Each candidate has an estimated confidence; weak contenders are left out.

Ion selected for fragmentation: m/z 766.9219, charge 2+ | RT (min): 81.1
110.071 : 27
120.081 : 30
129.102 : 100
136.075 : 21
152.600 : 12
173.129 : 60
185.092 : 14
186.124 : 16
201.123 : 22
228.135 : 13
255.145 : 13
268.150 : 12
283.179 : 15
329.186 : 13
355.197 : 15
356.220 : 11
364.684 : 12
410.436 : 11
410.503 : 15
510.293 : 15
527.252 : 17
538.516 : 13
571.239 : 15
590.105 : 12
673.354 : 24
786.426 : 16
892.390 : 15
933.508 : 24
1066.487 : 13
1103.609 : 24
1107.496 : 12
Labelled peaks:
  510.293 y4
  673.354 y5
  933.508 y7
  1103.609 y9
  201.123 b2
  329.186 b3
  129.102 y1-H2O
  173.129 a2
  527.252 internal YSLY
  120.081 immonium F
  136.075 immonium Y
Top candidate: TVQTAVFLYSLYK
Probability correct: 0.99
PTMs: none | Elemental formula: C74H113N15O20 | Precursor mass error: +0.4 ppm | Intensity explained: 55% | Cleavages seen: 6 of 12 | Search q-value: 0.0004 | Species: Mus musculus

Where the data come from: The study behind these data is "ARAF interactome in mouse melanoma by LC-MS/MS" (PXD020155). The sample originates from Mus musculus. Experimental condition: strain: NRAS-mutated mouse melanoma cells; material: cultured melanoma cells; medium: HAM F-12 with 10% fetal bovine serum; extract: anti-ARAF immunoprecipitation, on-bead tryptic digest. Protein digestion was performed with trypsin. Recorded with HCD fragmentation (instrument: Q Exactive HF-X).